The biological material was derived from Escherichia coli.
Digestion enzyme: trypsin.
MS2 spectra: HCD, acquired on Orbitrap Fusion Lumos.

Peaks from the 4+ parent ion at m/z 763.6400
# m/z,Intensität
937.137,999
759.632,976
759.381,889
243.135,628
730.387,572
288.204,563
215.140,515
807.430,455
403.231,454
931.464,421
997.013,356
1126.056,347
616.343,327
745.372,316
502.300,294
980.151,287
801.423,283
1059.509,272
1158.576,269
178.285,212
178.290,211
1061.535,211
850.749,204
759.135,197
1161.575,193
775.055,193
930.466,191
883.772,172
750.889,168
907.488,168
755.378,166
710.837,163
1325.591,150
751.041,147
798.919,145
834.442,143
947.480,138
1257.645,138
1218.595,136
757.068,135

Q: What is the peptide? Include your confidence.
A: IEAEEEKFDFSILDKVVEEANNVDIR
Confidence: 99%

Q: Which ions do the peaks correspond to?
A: 215.140 = a2, 243.135 = b2, 288.204 = y2, 403.231 = y3, 502.300 = y4, 616.343 = y5, 710.837 = b12-H2O++, 730.387 = y6, 750.889 = y13++, 751.041 = b19+++, 759.135 = parent-H2O++++, 759.381 = parent-NH3++++, 759.632 = parent-NH3++++ M+1, 798.919 = y14-NH3++, 801.423 = y7, 807.430 = y14++, 850.749 = b22+++, 883.772 = b23+++, 907.488 = y16++, 930.466 = y8, 937.137 = y24+++, 947.480 = b16++, 980.151 = y25+++, 997.013 = b17++, 1059.509 = y9, 1061.535 = b18++, 1126.056 = b19++, 1158.576 = y10, 1161.575 = b20++, 1218.595 = b21++, 1257.645 = y11, 1325.591 = b11